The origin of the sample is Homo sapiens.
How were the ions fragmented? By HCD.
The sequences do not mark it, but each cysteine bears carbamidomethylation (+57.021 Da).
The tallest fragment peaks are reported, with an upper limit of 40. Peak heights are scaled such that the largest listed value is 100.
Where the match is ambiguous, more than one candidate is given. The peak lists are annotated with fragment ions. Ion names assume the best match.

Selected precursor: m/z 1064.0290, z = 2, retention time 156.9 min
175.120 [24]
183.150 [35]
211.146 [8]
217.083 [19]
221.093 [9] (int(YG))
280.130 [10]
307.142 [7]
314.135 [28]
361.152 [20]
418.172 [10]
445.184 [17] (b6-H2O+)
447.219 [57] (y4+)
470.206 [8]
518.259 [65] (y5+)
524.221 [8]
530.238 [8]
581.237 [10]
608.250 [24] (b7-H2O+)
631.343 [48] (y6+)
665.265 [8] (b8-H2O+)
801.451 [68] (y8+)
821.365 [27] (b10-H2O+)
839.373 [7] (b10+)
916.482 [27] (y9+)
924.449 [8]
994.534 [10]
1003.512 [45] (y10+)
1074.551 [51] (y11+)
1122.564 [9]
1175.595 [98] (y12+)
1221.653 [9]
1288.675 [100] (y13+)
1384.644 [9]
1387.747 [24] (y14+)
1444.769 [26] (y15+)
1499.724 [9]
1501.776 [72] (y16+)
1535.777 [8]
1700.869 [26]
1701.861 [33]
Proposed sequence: GAYGGGYGGVLTASDGLLAGNEK
Certainty: 0.99
PTMs: none; Chemical formula: C92H143N25O33; Monoisotopic mass: 2126.0280 Da; Precursor mass error: +7.3 ppm; Protein match: Keratin, type I cytoskeletal 19 (KRT19, P08727); Residues: 59-81; Organism: Homo sapiens; Order not shown by the fragments: G1-Y7, G16-L17, G20-K23